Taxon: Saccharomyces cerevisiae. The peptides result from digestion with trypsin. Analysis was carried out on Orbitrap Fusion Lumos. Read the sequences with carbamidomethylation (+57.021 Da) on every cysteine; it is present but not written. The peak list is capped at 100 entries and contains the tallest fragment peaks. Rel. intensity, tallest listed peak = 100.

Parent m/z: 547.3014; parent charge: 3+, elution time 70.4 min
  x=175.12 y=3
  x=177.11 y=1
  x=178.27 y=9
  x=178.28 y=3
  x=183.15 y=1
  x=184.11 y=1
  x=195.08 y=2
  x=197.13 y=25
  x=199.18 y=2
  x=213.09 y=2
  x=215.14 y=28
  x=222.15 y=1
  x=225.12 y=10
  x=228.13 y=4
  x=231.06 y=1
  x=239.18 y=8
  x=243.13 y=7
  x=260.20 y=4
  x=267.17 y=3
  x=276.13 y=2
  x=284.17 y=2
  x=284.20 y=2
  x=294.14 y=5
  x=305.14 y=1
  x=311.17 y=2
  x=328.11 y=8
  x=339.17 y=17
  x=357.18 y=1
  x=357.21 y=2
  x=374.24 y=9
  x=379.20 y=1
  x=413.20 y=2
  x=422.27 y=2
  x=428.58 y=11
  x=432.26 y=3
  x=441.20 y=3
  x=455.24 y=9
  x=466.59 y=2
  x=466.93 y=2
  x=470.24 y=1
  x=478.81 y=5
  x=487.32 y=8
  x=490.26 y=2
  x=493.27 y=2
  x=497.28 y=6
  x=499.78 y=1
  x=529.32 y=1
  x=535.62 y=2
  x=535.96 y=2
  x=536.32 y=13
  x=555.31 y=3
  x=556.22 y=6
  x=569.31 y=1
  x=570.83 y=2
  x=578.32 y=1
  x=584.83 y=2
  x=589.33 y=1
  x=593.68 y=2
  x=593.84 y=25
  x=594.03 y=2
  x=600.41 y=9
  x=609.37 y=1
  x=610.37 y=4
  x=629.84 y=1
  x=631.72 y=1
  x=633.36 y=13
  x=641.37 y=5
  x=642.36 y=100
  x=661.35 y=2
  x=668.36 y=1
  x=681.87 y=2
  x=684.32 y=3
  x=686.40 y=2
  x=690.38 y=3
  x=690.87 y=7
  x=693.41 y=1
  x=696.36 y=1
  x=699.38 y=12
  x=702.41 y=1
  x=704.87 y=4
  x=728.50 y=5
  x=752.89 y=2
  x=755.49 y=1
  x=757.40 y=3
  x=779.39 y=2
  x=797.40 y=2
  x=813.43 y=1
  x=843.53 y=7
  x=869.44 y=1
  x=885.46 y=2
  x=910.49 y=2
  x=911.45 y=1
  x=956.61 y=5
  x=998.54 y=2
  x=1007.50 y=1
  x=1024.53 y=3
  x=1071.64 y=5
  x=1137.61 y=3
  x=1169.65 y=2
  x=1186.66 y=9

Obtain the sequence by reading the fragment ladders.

At charge 3+, a precursor m/z of 547.3014 gives a neutral mass of 1638.882 Da.

y series from the C-terminal end, starting value H2O + H+ (19.018):
y2 260.20: +241.18 = a gap, perhaps K + L/I
y3 374.24: +114.04 = N
y4 487.32: +113.08 = L/I
y5 600.41: +113.09 = L/I
y6 728.50: +128.09 = K
y7 843.53: +115.03 = D
y8 956.61: +113.08 = L/I
y9 1071.64: +115.03 = D
y10 1186.66: +115.02 = a gap consistent with D
From the final y ion to the whole peptide (MH+): 453.23 = a gap (residues unknown)

b-ion series, N-terminus onward, starting at 1.007 (a proton):
b2 243.13: +242.12 = a gap, perhaps E + L/I, or K + N
b3 357.18: +114.05 = N

From b 357.18, y 1186.66 and the neutral mass: 97.06 = P

Reading, N- to C-terminus: {242.12}NP{115.02}DLDKLLN{241.18} (unresolved stretches are given as masses). I and L are not distinguished.

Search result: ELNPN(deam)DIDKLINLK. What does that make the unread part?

Gap 242.12 -> EL (242.127)
Gap 115.02 -> N(deam) (115.027)
Gap 241.18 -> LK (241.179)
Peptide mass: 1638.883 Da (calculated).

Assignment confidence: 99%
Peaks accounted for:
642.36 → y11^2
215.14 → a2
593.84 → y10^2
339.17 → b3-H2O
633.36 → y11-H2O^2
536.32 → y9^2
699.38 → y12^2
428.58 → y11^3
225.12 → b2-H2O
600.41 → y5
1186.66 → y10
374.24 → y3
487.32 → y4
328.11 → internal PN(deam)D
690.87 → y12-NH3^2
843.53 → y7
243.13 → b2
556.22 → internal PN(deam)DID
1071.64 → y9
956.61 → y8
728.50 → y6
478.81 → y8^2
260.20 → y2
228.13 → internal LN
684.32 → internal PN(deam)DIDK
441.20 → internal PN(deam)DI
690.38 → y12-H2O^2
213.09 → internal PN(deam)
466.93 → y12^3+i
422.27 → y7^2
584.83 → y10-H2O^2
1169.65 → y10-NH3
466.59 → y12^3
357.21 → y3-NH3
357.18 → b3
231.06 → internal N(deam)D